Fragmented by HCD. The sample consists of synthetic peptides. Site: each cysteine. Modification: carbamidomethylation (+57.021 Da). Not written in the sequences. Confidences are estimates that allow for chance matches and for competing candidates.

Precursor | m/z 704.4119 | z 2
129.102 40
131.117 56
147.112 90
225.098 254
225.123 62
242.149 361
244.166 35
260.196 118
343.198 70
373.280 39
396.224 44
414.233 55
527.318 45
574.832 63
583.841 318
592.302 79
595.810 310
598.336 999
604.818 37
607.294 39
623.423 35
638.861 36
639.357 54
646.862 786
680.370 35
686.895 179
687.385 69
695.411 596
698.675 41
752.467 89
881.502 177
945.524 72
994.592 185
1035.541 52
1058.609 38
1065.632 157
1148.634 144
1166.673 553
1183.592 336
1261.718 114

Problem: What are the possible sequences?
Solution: LQTALEEHLILK
Certainty: confident, 99%

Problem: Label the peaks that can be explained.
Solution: {"129.102": "y1-H2O", "147.112": "y1", "225.123": "b2-NH3", "242.149": "b2", "260.196": "y2", "343.198": "b3", "373.280": "y3", "396.224": "b4-H2O", "414.233": "b4", "527.318": "b5", "574.832": "y10-H2O(2+)", "583.841": "y10(2+)", "623.423": "y5", "638.861": "y11-H2O(2+)", "639.357": "y11-NH3(2+)", "695.411": "parent-H2O(2+)", "752.467": "y6", "881.502": "y7", "994.592": "y8", "1035.541": "b9", "1065.632": "y9", "1148.634": "b10", "1166.673": "y10", "1261.718": "b11"}

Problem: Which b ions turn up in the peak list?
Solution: b2, b3, b4, b5, b9, b10 and b11.